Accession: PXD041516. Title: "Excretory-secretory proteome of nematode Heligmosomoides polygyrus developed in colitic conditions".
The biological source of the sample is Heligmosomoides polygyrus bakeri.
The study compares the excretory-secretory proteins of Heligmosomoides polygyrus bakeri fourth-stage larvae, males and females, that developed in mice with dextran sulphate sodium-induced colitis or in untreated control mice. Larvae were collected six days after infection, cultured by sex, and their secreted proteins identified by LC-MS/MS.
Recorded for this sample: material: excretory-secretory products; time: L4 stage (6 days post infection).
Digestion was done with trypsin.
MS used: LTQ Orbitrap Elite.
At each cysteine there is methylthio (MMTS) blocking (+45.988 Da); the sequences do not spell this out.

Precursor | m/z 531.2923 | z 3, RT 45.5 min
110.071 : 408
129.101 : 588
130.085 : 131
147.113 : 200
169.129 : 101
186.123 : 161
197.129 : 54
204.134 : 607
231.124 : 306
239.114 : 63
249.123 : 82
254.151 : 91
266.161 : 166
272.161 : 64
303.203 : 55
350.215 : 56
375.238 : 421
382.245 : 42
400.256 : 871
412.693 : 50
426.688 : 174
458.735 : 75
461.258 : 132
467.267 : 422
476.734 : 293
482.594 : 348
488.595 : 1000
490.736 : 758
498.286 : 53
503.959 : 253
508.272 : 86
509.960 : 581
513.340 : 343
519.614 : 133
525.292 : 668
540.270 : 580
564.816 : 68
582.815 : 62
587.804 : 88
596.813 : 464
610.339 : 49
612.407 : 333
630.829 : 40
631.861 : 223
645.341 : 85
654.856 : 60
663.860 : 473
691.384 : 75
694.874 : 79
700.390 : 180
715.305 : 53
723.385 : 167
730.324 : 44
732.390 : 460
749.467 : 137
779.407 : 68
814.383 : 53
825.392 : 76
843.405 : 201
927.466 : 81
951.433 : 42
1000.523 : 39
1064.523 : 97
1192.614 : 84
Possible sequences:
1. KHTM[Oxidation]ESLHVIPVGK (prob. 99%)
Mods: oxidation on M4; Theoretical neutral mass: 1590.8552 Da; Explained intensity: 77%; Bonds covered: 10 of 13; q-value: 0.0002; Precursor neutral mass: 1590.855 Da; Order not shown by the fragments: T3-S6
Matched peaks: 147.113 -> y1, 204.134 -> y2, 303.203 -> y3, 400.256 -> y4, 513.340 -> y5, 612.407 -> y6, 749.467 -> y7, 375.238 -> y7^2, 663.860 -> y12^2, 732.390 -> y13^2, 488.595 -> y13^3, 266.161 -> b2, 730.324 -> b6, 843.405 -> b7, 490.736 -> b8^2, 540.270 -> b9^2, 1192.614 -> b10, 596.813 -> b10^2, 645.341 -> b11^2, 694.874 -> b12^2, 723.385 -> b13^2, 129.101 -> y1-H2O, 130.085 -> y1-NH3, 186.123 -> y2-H2O, 382.245 -> y4-H2O, 631.861 -> y12-CH4SO^2, 654.856 -> y12-H2O^2, 700.390 -> y13-CH4SO^2, 779.407 -> b7-CH4SO, 825.392 -> b7-H2O, 587.804 -> b10-H2O^2, 509.960 -> precursor-CH4SO^3, 525.292 -> precursor-H2O^3, 197.129 -> int. PV, 239.114 -> int. HT, 254.151 -> int. PVG, 110.071 -> imm(H)